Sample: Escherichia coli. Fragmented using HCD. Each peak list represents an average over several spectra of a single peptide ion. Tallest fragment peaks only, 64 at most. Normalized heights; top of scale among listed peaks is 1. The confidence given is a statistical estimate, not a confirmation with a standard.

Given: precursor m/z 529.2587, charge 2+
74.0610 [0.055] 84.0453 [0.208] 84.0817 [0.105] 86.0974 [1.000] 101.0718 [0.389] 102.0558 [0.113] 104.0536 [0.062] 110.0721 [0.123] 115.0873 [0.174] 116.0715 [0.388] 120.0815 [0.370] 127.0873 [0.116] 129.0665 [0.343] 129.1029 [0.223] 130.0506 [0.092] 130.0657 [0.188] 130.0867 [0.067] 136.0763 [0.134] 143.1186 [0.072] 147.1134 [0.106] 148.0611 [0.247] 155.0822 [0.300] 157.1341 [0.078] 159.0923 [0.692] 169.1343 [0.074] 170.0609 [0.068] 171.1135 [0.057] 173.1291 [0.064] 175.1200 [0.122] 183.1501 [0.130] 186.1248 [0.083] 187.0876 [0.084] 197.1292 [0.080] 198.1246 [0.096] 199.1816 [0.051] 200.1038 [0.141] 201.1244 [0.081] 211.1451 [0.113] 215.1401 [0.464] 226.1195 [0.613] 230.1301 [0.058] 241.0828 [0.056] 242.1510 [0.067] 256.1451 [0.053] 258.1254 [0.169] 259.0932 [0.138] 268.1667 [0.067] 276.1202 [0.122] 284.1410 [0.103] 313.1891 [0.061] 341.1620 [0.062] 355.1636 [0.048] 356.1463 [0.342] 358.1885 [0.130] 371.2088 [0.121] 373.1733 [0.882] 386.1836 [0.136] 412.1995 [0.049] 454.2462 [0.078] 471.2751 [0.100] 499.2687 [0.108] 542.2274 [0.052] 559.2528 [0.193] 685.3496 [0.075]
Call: GAAWLWPQE
P(correct): 0.99
Not ruled out: none
Calculated mass: 1056.5029 Da | Intensity explained: 61% | Protein: Fructokinase (mak, P23917) | Order taken from the database: G1-A2
Peak annotations:
Imm-E-H2O 84.0453
Imm-L/I 86.0974
a2 101.0718
Imm-E 102.0558
b2 129.0665
y1-H2O 130.0506
y1 148.0611
Imm-W 159.0923
internal-PQ-CO 198.1246
b3 200.1038
internal-PQ 226.1195
internal-AW-CO 230.1301
internal-WP-CO 256.1451
internal-AW 258.1254
y2-NH3 259.0932
y2 276.1202
internal-WP 284.1410
y3-H2O 355.1636
y3-NH3 356.1463
a4 358.1885
internal-AWL 371.2088
y3 373.1733
b4 386.1836
internal-WPQ 412.1995
a5 471.2751
b5 499.2687
y4-NH3 542.2274
y4 559.2528
b6 685.3496